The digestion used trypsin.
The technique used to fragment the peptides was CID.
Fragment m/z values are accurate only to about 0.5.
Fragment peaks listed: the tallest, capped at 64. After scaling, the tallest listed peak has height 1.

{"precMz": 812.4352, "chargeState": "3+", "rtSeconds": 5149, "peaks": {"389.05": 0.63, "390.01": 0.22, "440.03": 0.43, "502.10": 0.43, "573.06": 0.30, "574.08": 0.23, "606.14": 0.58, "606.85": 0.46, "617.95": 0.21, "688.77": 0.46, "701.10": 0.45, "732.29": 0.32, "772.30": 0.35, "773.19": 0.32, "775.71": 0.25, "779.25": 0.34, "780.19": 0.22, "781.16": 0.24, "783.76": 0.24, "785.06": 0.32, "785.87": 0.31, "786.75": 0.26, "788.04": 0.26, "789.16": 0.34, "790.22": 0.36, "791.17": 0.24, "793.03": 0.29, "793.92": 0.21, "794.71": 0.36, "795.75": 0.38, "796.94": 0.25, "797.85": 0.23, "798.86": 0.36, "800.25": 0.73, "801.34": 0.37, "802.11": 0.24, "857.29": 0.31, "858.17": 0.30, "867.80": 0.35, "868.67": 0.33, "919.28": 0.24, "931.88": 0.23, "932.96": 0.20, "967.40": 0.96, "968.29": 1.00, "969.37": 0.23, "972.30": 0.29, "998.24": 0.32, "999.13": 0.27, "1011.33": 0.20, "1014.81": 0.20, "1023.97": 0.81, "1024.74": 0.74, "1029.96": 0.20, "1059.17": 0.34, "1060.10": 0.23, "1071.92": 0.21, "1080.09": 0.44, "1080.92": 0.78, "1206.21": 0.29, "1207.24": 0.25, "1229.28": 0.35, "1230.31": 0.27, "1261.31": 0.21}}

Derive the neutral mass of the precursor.
2434.284 Da, found by subtracting 1.00728 from the m/z and multiplying the difference by 3.

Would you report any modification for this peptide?
Yes, it has oxidation on M9.

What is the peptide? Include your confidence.
1) AGVLVGTGM[Oxidation]GGLTVFSDGVQALIEK: 99%

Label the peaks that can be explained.
- y3, 389.05
- y3 isotope, 390.01
- b5, 440.03
- y4, 502.10
- y5, 573.06
- b14-H2O++, 606.14
- b15++, 688.77
- y6, 701.10
- b16++, 732.29
- y15++, 789.16
- b17++, 790.22
- y7, 800.25
- y7 isotope, 801.34
- y8, 857.29
- b19++, 867.80
- y18++, 919.28
- b20++, 931.88
- b21++, 967.40
- y9, 972.30
- y20++, 998.24
- b12-H2O, 1011.33
- b22-H2O++, 1014.81
- b22++, 1023.97
- b23++, 1080.92